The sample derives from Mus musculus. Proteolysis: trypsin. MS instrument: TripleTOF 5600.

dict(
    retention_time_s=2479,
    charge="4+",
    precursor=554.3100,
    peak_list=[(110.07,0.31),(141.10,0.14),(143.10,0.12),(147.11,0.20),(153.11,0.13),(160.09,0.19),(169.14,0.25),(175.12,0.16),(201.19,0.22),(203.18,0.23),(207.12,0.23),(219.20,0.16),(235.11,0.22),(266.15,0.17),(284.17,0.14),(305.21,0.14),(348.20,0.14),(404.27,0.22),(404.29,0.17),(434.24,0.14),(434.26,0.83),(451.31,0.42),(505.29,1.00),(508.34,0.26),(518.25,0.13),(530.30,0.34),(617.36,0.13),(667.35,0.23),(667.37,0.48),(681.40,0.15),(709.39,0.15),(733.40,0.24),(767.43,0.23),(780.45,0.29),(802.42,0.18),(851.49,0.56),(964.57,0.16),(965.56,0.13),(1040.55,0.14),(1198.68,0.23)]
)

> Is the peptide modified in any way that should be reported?
Yes, it is modified: an iTRAQ 8-plex tag on the N-terminus.

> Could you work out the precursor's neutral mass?
Mass (neutral) 2213.211 Da, computed as (m/z − 1.00728) × 4.

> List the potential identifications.
(itraq8)-EAIDSPVSFLALHNQIR (confidence 0.99)

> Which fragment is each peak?
Imm-H at 110.07 | y1+ at 175.12 | internal-SF-CO at 207.12 | internal-SF at 235.11 | intact tag at 305.21 | b1+ at 434.26 | b2+ at 505.29 | y4+ at 530.30 | y5+ at 667.37 | b4+ at 733.40 | y6+ at 780.45 | b5-H2O+ at 802.42 | y7+ at 851.49 | y8+ at 964.57 | y10+ at 1198.68

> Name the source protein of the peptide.
Regulator of nonsense transcripts 1 (Upf1, Q9EPU0), residues 556 to 572.

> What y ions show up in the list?
y1, y4, y5, y6, y7, y8 and y10.

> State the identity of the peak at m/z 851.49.
The peak at m/z 851.49 comes from y7+, that is, the last 7 residues (ALHNQIR), charge 1+.